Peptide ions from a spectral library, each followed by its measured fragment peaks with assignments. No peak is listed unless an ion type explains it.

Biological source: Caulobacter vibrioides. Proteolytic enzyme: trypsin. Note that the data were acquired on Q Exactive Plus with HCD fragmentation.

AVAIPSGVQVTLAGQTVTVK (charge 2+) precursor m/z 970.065
143.118; 10 (a2)
147.113; 2 (y1)
171.113; 34 (b2)
185.093; 2 (internal PS)
242.112; 3 (internal PSG)
242.150; 100 (b3)
246.181; 2 (y2)
327.239; 16 (a4)
341.181; 9 (internal PSGV)
347.228; 7 (y3)
355.234; 8 (b4)
446.296; 1 (y4)
469.242; 7 (internal PSGVQ)
547.346; 2 (y5)
568.306; 8 (internal PSGVQV)
732.425; 11 (y7)
783.942; 2 (y16-H2O²⁺)
784.444; 2 (y16-NH3²⁺)
792.951; 25 (y16²⁺)
803.460; 11 (y8)
849.491; 5 (y17²⁺)
916.545; 8 (y9)
1017.589; 15 (y10)
1116.670; 7 (y11)
1227.696; 2 (y12-NH3)
1244.716; 11 (y12)
1400.811; 5 (y14)
1487.834; 4 (y15)
1566.879; 5 (y16-H2O)
1584.898; 65 (y16)
Confidence: 99%

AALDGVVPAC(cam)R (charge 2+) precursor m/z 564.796
86.097; 100 (immonium L/I)
115.087; 8 (a2)
143.081; 19 (b2)
503.240; 39 (y4)
602.307; 23 (y5)
758.395; 21 (y7)
873.426; 17 (y8)
Confidence: 99%